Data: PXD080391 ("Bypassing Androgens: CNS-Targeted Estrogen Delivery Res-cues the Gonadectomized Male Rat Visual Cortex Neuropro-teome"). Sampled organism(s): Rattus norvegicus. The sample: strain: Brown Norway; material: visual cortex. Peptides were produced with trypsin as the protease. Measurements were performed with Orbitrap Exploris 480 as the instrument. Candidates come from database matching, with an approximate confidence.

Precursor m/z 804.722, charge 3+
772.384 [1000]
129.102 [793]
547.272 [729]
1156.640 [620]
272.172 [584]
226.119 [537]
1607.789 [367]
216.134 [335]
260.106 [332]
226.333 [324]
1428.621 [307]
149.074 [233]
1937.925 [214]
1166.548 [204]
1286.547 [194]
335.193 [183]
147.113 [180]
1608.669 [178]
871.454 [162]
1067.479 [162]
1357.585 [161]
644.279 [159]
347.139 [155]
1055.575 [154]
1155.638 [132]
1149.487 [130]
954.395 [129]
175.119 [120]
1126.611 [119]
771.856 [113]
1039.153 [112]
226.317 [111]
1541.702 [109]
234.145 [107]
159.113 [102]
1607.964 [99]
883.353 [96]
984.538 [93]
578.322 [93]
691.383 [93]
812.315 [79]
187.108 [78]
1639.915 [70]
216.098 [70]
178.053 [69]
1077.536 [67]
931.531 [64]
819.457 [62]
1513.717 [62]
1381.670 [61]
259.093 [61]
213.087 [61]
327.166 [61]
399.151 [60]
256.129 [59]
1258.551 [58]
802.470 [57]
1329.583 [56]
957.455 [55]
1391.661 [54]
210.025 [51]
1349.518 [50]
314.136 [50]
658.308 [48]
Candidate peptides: {"MQSKPGEDFEHAALVPQPDTSK": "confident, 99%"}
Calculated mass: 2411.1427 Da | Bond coverage: 13 of 21 | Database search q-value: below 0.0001 | Taxon: Rattus norvegicus | Stretches of unproven order: M1-Q2, P5-E10, P16-Q17, P18-D19
Interpreted peaks: [(129.102, "y1-H2O"), (147.113, "y1"), (213.087, "internal PD"), (216.098, "internal QS"), (216.134, "y2-H2O"), (226.119, "internal PQ"), (234.145, "y2"), (260.106, "b2"), (314.136, "internal PDT"), (335.193, "y3"), (347.139, "b3"), (399.151, "internal PGED"), (547.272, "y5"), (658.308, "y6-NH3"), (772.384, "y7"), (871.454, "y8"), (984.538, "y9"), (1055.575, "y10"), (1126.611, "y11"), (1149.487, "b10"), (1258.551, "a11"), (1286.547, "b11"), (1329.583, "a12"), (1357.585, "b12"), (1428.621, "b13"), (1513.717, "a14"), (1541.702, "b14"), (1937.925, "y18")]